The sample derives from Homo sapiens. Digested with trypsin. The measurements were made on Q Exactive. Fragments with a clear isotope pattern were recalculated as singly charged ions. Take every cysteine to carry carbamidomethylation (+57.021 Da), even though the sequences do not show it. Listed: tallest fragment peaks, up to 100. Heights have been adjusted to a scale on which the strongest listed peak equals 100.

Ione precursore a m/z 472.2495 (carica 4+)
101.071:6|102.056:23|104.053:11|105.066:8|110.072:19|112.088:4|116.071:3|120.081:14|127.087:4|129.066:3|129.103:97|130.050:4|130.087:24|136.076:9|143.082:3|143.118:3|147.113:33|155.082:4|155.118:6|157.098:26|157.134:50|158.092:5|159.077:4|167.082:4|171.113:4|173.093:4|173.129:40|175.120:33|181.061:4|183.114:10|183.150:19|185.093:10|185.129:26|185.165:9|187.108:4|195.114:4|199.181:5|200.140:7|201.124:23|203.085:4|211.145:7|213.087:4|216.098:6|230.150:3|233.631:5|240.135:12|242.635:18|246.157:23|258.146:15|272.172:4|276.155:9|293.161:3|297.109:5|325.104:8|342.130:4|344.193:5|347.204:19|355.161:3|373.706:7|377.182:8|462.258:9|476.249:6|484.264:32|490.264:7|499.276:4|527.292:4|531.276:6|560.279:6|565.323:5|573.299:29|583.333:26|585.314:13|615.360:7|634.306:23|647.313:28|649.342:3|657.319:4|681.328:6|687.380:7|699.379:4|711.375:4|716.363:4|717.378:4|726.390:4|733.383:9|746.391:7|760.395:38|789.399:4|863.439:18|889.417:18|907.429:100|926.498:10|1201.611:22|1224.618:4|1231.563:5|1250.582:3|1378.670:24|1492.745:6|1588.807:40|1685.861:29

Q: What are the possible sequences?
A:
1. ISPPIKEEETKGDSVEK (0.99)

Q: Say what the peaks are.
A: {"129.10": "y1-H2O", "173.13": "a2", "1588.81": "y14", "147.11": "y1", "1685.86": "y15", "130.09": "y1-NH3", "1378.67": "y12", "634.31": "y6", "102.06": "imm. E", "201.12": "b2", "258.15": "y2-H2O", "183.11": "b2-H2O", "276.16": "y2", "462.26": "y4", "681.33": "y12-NH3(2+)", "1250.58": "y11"}

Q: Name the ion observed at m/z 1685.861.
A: m/z 1685.861 = y15; the last 15 residues (PPIKEEETKGDSVEK), charge 1+.